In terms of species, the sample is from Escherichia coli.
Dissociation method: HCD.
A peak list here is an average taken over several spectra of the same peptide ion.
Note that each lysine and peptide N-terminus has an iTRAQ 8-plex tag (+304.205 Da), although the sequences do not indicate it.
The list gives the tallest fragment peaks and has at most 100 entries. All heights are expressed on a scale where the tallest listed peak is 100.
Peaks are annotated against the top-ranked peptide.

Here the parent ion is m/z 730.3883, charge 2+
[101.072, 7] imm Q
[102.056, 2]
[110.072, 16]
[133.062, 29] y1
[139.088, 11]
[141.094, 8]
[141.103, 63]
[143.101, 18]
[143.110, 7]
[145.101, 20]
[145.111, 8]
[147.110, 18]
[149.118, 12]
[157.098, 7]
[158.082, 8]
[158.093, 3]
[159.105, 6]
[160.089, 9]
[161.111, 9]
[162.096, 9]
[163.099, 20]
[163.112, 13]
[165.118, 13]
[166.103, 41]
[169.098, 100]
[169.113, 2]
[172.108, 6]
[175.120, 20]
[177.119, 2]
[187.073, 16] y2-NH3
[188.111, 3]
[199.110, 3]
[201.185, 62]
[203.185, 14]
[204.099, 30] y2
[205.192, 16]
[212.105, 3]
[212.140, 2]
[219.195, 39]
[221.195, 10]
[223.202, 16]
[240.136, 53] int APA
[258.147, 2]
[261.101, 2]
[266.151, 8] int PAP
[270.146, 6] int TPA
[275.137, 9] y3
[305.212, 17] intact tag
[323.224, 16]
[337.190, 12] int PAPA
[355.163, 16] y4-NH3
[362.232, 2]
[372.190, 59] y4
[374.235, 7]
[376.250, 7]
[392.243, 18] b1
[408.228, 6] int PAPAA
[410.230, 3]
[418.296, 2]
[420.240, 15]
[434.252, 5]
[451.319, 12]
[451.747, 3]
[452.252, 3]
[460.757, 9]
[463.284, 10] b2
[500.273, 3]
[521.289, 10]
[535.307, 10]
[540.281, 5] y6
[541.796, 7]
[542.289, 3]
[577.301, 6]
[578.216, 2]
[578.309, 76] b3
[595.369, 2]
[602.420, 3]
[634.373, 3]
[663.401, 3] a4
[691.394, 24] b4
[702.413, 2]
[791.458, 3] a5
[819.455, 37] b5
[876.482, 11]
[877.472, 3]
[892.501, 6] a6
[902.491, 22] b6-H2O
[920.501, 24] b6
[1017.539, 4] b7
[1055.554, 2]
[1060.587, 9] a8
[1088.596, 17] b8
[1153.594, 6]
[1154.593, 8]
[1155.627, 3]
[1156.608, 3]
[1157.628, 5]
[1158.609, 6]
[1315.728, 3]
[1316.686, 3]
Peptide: SADIQTPAPAAN
Assignment confidence: very strong, 99%
Mods: only the fixed ones; Calculated monoisotopic mass: 1458.7621 Da; Protein: Uncharacterized lipoprotein YbaY (ybaY, P77717)